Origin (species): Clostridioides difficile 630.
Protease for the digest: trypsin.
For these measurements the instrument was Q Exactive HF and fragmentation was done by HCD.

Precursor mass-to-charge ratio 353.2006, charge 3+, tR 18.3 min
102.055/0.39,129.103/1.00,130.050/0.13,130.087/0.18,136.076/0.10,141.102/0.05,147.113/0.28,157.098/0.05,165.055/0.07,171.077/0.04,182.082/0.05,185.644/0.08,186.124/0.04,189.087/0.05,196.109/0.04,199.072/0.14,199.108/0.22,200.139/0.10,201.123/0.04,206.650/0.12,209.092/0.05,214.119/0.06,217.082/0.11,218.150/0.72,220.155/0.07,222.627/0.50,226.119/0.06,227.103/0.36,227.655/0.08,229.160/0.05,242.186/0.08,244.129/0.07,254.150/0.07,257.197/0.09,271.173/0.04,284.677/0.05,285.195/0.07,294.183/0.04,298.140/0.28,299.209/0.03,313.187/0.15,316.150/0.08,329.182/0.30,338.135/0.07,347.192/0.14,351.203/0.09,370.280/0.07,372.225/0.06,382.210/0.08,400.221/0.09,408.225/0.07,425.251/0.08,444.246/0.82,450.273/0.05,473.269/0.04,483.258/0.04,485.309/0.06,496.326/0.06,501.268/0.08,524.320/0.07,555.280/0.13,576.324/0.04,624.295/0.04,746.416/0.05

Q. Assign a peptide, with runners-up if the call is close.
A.
1. LKGVSEPEAK (prob. 0.99)

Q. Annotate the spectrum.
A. 102.055 immonium E, 129.103 y1-H2O, 130.087 y1-NH3, 141.102 b3-H2O^2, 147.113 y1, 200.139 y2-H2O, 201.123 y2-NH3, 218.150 y2, 222.627 y4^2, 226.119 internal GVS-H2O, 242.186 b2, 244.129 internal GVS, 285.195 internal KGV, 298.140 internal PEA, 299.209 b3, 316.150 internal VSE, 329.182 y3-H2O, 347.192 y3, 372.225 internal KGVS, 444.246 y4, 485.309 b5, 555.280 y5-H2O

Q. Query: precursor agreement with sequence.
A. We calculate m/z 353.2011, so the error is -1.5 ppm.